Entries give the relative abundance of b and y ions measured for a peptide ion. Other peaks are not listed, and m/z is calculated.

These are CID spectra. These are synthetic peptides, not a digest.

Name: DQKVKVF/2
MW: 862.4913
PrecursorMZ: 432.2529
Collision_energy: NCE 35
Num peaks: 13
166.086 33 y1+
244.093 28 b2+
265.155 21 y2+
310.710 5 y5++
349.713 38 b6++
372.188 5 b3+
374.739 100 y6++
393.250 31 y3+
471.256 21 b4+
492.318 33 y4+
599.351 15 b5+
620.413 67 y5+
698.420 33 b6+

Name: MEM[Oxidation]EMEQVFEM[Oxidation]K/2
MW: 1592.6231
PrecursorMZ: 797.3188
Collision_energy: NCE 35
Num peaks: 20
261.090 4 b2+
294.148 15 y2+
408.126 9 b3+
423.191 31 y3+
537.168 12 b4+
570.259 100 y4+
593.760 8 y9++
667.277 65 y10++
668.209 25 b5+
669.328 40 y5+
731.799 13 y11++
925.310 23 b7+
926.429 47 y7+
1024.378 70 b8+
1057.469 30 y8+
1171.447 47 b9+
1186.512 19 y9+
1300.489 19 b10+
1333.547 9 y10+
1447.525 10 b11+

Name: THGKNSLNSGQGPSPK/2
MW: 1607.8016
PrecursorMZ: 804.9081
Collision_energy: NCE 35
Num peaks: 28
239.114 12 b2+
244.166 5 y2+
296.135 8 b3+
424.230 12 b4+
485.272 25 y5+
538.273 5 b5+
613.330 8 y6+
625.305 4 b6+
657.344 17 y13++
670.352 14 y7+
683.329 4 b14++
685.855 100 y14++
731.855 1 b15++
738.389 21 b7+
754.384 28 y15++
757.384 33 y8+
852.432 11 b8+
871.427 43 y9+
939.464 13 b9+
984.511 22 y10+
996.486 7 b10+
1071.543 47 y11+
1124.544 29 b11+
1181.566 7 b12+
1185.586 74 y12+
1313.681 21 y13+
1365.651 13 b14+
1370.702 75 y14+

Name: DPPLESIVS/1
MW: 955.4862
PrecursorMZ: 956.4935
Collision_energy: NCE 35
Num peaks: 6
552.266 4 b5+
639.298 6 b6+
744.414 3 y7+
752.383 38 b7+
841.467 3 y8+
851.451 100 b8+

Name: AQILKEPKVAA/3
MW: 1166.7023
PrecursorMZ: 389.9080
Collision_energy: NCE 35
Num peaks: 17
161.092 3 y2+
200.103 32 b2+
243.158 7 y5++
307.679 3 y6++
313.187 13 b3+
342.208 18 b6++
371.727 35 y7++
426.271 6 b4+
428.269 29 y8++
484.811 100 y9++
485.308 97 y5+
504.316 9 b9++
539.835 47 b10++
548.840 6 y10++
554.366 2 b5+
614.351 3 y6+
683.409 2 b6+

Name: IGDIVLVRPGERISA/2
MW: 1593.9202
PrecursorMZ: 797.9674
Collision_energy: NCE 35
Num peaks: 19
286.140 3 b3+
399.224 1 b4+
446.272 6 y4+
498.292 4 b5+
510.814 2 b10++
549.325 1 y10++
598.859 3 y11++
611.376 4 b6+
632.336 1 y6+
653.385 11 b12++
655.401 100 y12++
710.445 2 b7+
712.915 4 y13++
729.389 17 y7+
741.425 2 y14++
753.444 7 b14++
866.546 8 b8+
984.559 2 y9+
1149.663 7 b11+

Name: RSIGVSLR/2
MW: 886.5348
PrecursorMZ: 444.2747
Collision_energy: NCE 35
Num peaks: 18
175.119 81 y1+
244.140 8 b2+
257.161 2 b5++
266.166 1 y5++
288.203 8 y2+
300.677 6 b6++
322.708 3 y6++
357.224 10 b3+
366.224 2 y7++
375.235 12 y3+
414.246 19 b4+
474.303 6 y4+
513.314 60 b5+
531.325 36 y5+
600.346 56 b6+
644.409 40 y6+
713.430 100 b7+
731.441 97 y7+